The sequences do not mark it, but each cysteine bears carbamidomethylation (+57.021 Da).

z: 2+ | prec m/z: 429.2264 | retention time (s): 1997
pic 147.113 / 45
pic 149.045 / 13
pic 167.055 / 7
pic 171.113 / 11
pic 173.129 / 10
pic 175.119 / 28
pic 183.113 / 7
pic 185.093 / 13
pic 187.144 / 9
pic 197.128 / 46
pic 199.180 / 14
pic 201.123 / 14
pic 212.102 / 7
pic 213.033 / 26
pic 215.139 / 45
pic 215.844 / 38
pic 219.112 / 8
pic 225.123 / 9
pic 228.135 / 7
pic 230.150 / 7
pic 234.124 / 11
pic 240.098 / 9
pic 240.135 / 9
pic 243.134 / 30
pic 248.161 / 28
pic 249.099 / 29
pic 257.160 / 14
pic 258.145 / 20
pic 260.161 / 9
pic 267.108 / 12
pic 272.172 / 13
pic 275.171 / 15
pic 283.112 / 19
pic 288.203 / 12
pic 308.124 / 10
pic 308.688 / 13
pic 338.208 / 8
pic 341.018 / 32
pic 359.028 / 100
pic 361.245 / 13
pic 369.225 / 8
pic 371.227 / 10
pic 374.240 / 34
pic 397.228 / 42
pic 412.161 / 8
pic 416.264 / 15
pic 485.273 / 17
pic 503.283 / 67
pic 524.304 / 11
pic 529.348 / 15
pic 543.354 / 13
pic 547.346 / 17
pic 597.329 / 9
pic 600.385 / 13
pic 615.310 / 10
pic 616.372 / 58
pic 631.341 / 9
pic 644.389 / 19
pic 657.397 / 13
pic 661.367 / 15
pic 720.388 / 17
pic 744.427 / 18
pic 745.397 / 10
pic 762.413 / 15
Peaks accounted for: y1 +K (147.113); y2 +T (248.161); y3 +L (361.245); y5 +SV (547.346); y2-H2O (230.150); a2 (283.112); parent-CH4SO++ (397.228)
First choice: M[Oxidation]YSVLTK (90%)
Formula: C38H64N8O12S
Calculated monoisotopic mass: 856.4364 Da
Precursor error: +2.1 ppm
Matched intensity: 14%
Bonds covered: 4 of 6
Protein match: Rab3 GTPase-activating protein catalytic subunit (RAB3GAP1, A0A3Q1MFP2)
Species: Bos taurus
Neutral mass: 856.438 Da
Order not fixed by the main ion series: M1-Y2, S3-V4

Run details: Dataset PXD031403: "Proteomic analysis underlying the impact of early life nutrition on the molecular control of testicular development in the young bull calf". In terms of species, the sample is from Bos taurus. Sample details: material: testes parenchyma. The digest was prepared with trypsin. Note that the data were acquired on Q Exactive with HCD fragmentation.